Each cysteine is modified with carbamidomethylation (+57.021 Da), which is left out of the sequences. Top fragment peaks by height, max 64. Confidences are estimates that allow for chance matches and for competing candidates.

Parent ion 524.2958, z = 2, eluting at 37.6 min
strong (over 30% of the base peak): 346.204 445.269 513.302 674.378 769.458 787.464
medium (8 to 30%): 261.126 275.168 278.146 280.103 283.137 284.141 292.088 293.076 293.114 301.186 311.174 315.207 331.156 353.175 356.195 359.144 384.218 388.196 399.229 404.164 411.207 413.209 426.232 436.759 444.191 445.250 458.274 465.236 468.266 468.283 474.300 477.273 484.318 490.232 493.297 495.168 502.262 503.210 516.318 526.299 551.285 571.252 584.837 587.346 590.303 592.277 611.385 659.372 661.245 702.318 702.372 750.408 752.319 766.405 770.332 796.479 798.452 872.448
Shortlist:
- LM[Oxidation]LSAAVAAGK | near certain, 99%
PTMs: oxidation on M2 | Elemental formula: C45H82N12O14S | Monoisotopic mass: 1046.5794 Da | Precursor mass error: -2.3 ppm | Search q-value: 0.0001 | Observed mass: 1046.577 Da
Annotated peaks: y8 674.378 | y9 787.464 | y4 346.204 | y5 445.269 | y9-18 769.458 | y3 275.168 | b2 261.126 | y6 516.318 | y7 587.346 | b3-18 356.195 | b7 702.372

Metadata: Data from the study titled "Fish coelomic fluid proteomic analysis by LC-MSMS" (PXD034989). Proteolysis: trypsin. The spectra were recorded on timsTOF Pro.